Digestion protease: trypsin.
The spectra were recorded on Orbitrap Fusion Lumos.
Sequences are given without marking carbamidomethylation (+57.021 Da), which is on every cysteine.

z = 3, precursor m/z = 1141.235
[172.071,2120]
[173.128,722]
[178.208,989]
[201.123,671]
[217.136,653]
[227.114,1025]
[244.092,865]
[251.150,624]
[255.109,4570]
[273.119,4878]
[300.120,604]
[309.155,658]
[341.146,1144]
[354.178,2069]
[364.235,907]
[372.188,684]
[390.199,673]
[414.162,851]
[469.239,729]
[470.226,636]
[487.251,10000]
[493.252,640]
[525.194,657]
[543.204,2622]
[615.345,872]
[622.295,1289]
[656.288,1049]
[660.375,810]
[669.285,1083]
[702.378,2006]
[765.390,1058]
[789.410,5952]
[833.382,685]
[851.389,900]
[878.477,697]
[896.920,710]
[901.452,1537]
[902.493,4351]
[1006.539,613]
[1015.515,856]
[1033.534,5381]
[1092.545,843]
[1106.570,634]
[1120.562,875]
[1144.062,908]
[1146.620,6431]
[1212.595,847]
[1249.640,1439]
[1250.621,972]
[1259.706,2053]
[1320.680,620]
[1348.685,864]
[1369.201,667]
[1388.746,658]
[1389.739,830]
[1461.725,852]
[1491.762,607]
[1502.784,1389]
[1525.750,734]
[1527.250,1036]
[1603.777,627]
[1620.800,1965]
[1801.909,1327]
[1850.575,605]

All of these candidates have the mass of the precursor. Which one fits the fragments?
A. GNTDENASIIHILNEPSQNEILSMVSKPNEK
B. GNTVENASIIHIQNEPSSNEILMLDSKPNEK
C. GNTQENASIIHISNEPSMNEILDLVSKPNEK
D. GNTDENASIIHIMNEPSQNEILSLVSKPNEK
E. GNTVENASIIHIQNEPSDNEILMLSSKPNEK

E
Count the b and y ions that match: 6 for A, 13 for B, 8 for C, 6 for D and 20 for E.

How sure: 0.99
Marked peaks:
| m/z | ion |
|---|---|
| 172.071 | b2 |
| 173.128 | TV-CO internal |
| 201.123 | TV internal |
| 244.092 | EN internal |
| 251.150 | IH internal |
| 255.109 | b3-H2O |
| 273.119 | b3 |
| 300.120 | PSD internal |
| 341.146 | NEP internal |
| 354.178 | b4-H2O |
| 364.235 | IIH internal |
| 372.188 | b4 |
| 390.199 | y3 |
| 414.162 | PSDN internal |
| 469.239 | y4-H2O |
| 470.226 | y4-NH3 |
| 487.251 | y4 |
| 493.252 | HIQN internal |
| 543.204 | PSDNE internal |
| 615.345 | y5 |
| 656.288 | PSDNEI internal |
| 669.285 | b7-NH3 |
| 702.378 | y6 |
| 789.410 | y7 |
| 901.452 | y16^2 |
| 902.493 | y8 |
| 1015.515 | y9-H2O |
| 1033.534 | y9 |
| 1146.620 | y10 |
| 1249.640 | b12 |
| 1259.706 | y11 |
| 1388.746 | y12 |
| 1389.739 | y12 13C |
| 1491.762 | b14 |
| 1502.784 | y13 |
| 1525.750 | y27^2 |
| 1603.777 | b15-NH3 |
| 1620.800 | b15 |
| 1801.909 | y16 |